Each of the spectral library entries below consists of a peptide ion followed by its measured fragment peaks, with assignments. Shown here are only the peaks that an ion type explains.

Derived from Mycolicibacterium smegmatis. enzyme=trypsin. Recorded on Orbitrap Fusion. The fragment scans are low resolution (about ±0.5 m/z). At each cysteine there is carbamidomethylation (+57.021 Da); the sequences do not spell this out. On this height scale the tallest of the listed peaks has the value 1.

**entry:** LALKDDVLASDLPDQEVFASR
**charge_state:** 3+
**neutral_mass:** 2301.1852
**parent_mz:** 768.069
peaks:
175.12|0.36 = y1
185.16|0.27 = b2
434.90|0.24 = b8 2+
470.20|0.25 = b9 2+
480.18|0.18 = y4
524.95|0.40 = y9 2+
571.31|0.22 = b11 2+
579.26|0.28 = y5
638.32|0.20 = b6-H2O
755.40|0.27 = b7
836.34|0.59 = y7
1048.56|1.00 = y9
1049.44|0.68 = y9 M+1
Reliability: 99%

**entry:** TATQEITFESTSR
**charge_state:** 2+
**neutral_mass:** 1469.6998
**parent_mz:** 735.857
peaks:
145.15|0.42 = a2
173.12|0.81 = b2
175.11|0.60 = y1
245.19|0.27 = y2-NH3
363.24|0.24 = y3
450.27|0.51 = y4
579.18|0.63 = y5
726.32|0.42 = y6
727.30|0.24 = y6 M+1
827.46|1.00 = y7
940.55|0.82 = y8
1069.47|0.67 = y9
1070.59|0.48 = y9 M+1
Reliability: 99%